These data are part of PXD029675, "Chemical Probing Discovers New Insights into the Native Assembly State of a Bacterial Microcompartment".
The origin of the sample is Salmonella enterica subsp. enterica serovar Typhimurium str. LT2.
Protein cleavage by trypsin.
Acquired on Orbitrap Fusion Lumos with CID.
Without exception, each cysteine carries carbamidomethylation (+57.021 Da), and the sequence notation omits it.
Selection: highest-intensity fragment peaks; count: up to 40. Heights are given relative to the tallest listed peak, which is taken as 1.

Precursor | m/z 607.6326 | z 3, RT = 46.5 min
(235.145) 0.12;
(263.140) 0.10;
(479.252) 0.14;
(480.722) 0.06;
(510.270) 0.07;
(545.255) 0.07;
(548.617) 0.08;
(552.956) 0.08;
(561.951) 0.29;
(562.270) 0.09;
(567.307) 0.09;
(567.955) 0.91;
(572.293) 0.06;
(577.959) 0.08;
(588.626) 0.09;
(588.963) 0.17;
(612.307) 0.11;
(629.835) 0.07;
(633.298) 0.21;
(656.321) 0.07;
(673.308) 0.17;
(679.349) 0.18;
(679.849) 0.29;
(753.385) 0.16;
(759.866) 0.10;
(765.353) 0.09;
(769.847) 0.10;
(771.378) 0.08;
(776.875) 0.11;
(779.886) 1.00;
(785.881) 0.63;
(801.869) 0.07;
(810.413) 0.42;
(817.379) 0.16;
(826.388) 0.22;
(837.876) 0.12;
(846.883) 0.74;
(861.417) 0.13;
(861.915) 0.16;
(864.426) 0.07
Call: VYGNEAGHIELQYTAR
Assignment confidence: 0.35
Precursor neutral mass: 1819.876 Da
Annotated peaks: y14^2+ (779.886) | y15^2+ iso1 (861.915) | y15^2+ (861.417) | a2 (235.145) | b2 (263.140) | y14-17^2+ (771.378) | y4 (510.270) | b12^2+ (656.321) | y11^2+ (629.835)